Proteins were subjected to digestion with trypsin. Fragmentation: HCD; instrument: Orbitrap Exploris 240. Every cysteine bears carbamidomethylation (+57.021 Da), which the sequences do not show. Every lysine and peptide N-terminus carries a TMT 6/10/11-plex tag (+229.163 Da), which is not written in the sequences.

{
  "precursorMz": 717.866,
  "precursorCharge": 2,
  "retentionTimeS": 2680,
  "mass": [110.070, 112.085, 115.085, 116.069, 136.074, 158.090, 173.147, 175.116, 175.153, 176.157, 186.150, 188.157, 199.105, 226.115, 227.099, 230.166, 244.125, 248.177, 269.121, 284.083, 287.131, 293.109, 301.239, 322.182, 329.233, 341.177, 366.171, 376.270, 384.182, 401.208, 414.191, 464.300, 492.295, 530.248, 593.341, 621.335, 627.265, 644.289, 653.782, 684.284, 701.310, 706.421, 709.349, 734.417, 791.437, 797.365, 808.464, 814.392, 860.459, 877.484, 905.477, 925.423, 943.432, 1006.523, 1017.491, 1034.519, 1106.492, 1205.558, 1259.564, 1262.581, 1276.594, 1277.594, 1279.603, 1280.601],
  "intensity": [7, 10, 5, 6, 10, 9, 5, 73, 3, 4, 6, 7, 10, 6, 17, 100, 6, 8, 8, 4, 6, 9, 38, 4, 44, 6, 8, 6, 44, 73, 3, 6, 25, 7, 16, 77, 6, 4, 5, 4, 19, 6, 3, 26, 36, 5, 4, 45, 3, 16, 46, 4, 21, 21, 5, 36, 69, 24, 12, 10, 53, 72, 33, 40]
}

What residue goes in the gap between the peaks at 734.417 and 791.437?
Gap 57.020: glycine (G), residue mass 57.021.

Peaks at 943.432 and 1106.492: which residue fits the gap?
Gap: 163.060 | Match: tyrosine (Y) | Residue mass: 163.063

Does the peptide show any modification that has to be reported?
Modifications to report: none.

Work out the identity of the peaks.
- tag ion, 230.17
- b3, 621.34
- y3, 401.21
- y1, 175.12
- y9, 1106.49
- b6, 905.48
- y7, 814.39
- y3-NH3, 384.18
- b1, 329.23
- a1, 301.24
- b5, 791.44
- b7, 1034.52
- b4, 734.42
- b2, 492.30
- y8, 943.43
- a7, 1006.52
- y6, 701.31
- internal EP, 227.10
- a3, 593.34
- a6, 877.48
- imm. R-NH3, 112.09
- imm. Y, 136.07
- internal EP-CO, 199.11
- y1-NH3, 158.09
- internal YE, 293.11
- y4, 530.25
- a4, 706.42
- y5-NH3, 627.27
- a2, 464.30
- y2-NH3, 287.13
- b7-NH3, 1017.49
- y7-NH3, 797.37
- y5, 644.29
- y6-NH3, 684.28
- y8-H2O, 925.42
- prec-NH3 2+, 709.35
- internal ELGN, 414.19

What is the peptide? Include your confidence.
* VYELGNEPER | 0.99

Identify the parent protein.
AT-rich interactive domain-containing protein 1B (Arid1b, E9Q4N7), residues 1117 to 1126.